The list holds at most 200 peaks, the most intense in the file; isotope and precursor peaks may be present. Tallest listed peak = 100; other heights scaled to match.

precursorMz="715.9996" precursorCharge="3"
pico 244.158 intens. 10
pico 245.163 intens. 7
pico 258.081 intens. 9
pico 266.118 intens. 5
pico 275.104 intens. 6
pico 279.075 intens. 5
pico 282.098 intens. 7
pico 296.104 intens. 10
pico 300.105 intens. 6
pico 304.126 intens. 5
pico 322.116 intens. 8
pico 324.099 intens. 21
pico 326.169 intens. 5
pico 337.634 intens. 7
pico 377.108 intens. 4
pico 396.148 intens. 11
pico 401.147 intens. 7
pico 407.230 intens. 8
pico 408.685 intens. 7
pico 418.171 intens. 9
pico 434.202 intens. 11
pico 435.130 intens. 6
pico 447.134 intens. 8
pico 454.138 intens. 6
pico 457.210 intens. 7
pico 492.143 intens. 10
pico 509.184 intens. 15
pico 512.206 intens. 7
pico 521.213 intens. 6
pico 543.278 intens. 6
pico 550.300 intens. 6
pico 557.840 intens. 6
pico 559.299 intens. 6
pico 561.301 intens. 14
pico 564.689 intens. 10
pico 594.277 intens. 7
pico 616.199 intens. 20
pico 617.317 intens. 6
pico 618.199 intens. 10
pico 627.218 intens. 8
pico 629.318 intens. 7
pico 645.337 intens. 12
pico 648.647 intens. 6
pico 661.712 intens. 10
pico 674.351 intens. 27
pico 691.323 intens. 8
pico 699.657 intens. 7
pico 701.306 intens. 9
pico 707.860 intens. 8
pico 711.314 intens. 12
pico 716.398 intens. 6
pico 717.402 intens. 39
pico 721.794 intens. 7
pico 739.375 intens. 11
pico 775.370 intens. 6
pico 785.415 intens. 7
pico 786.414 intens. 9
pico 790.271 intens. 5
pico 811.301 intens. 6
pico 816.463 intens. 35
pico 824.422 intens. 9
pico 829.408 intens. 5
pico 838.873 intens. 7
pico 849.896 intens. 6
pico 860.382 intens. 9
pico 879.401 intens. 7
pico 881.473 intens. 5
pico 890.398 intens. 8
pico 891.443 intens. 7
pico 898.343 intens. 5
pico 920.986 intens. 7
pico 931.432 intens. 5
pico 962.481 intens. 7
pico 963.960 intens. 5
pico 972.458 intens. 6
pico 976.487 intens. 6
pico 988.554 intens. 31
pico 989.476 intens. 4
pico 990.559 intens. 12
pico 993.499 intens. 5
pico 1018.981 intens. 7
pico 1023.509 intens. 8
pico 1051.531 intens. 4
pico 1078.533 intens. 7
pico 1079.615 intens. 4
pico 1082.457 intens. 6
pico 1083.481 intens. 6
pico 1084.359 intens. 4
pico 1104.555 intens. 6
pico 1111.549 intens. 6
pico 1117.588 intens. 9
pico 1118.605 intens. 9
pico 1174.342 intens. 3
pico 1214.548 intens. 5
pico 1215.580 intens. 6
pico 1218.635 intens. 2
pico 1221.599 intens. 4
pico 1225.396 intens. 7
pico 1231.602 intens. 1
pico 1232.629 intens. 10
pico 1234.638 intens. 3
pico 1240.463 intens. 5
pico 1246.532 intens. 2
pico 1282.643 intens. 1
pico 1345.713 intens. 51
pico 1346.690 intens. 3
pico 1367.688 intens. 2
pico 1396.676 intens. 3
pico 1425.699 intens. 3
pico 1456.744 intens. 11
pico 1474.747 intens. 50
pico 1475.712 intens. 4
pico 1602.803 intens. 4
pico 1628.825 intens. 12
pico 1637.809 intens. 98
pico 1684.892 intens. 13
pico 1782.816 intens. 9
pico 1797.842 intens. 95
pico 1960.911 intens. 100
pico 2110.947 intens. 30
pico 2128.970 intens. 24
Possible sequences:
1. GQYC[Carbamidomethyl]YELDETAVRPGYPK (almost certain)
Elemental formula: C95H140N24O31S
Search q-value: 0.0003
Taxon: Mus musculus
Precursor neutral mass: 2144.977 Da
Order taken from the database: G1-Q2, T10-A11, V12-R13, P14-G15, Y16-K18
Fragment annotation: y3 407.23, y5 561.30, y7 816.46, y9 988.55, y10 1117.59, y10(2+) 559.30, y11 1232.63, y12 1345.71, y13 1474.75, y14 1637.81, y15 1797.84, y16 1960.91, b4 509.18, y10-H2O(2+) 550.30, y11-NH3 1215.58, y13-H2O 1456.74, y16-NH3(2+) 972.46, internal YC[Carbamidomethyl]-CO 296.10, internal YC[Carbamidomethyl] 324.10

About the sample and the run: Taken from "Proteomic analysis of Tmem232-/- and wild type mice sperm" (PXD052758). In terms of species, the sample is from Mus musculus. The sample: material: sperm from caudal epididymis; time: 8 weeks old; multiplexed genotypes: Tmem232 knockout and wild type. The proteins were cleaved with trypsin. Which instrument? timsTOF Pro. The peak lists were processed by MaxQuant, which moves fragments of known charge to their 1+ m/z.